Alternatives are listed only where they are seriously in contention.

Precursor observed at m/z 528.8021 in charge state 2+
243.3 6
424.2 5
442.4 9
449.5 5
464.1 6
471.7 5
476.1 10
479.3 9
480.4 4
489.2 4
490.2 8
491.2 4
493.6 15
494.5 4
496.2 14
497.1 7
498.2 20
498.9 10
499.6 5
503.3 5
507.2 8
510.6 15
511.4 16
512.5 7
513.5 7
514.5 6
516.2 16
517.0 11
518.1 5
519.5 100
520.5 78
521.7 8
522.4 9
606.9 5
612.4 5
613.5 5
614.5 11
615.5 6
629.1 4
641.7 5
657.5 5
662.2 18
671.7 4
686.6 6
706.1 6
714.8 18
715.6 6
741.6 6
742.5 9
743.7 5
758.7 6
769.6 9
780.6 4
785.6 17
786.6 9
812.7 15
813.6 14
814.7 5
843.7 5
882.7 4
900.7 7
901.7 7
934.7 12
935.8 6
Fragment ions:
b4: 442.4
precursor-H2O++: 519.5
b6: 686.6
b7: 785.6
b7 iso1: 786.6
y7: 843.7
y8: 900.7
Putative IDs: {"RGEVMIVPR": 0.99}
Modified residues: none
Molecular formula: C45H81N15O12S
Calculated monoisotopic mass: 1055.5910 Da
Backbone bonds with an ion: 5 of 8
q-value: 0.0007
Precursor neutral mass: 1055.590 Da

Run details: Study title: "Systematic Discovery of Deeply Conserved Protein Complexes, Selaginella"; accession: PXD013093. The sample analysed here came from Selaginella moellendorffii. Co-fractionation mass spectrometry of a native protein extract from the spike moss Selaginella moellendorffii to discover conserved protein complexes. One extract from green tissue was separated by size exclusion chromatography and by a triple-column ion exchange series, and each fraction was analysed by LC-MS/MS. Recorded for this sample: run type: fraction series; material: green tissue; extract: native protein extract, size exclusion chromatography; fraction: SEC fraction 05. Enzyme used for proteolysis: trypsin. Instrument = Orbitrap Fusion Lumos. Low-resolution MS/MS; allow 0.5 m/z on fragment masses.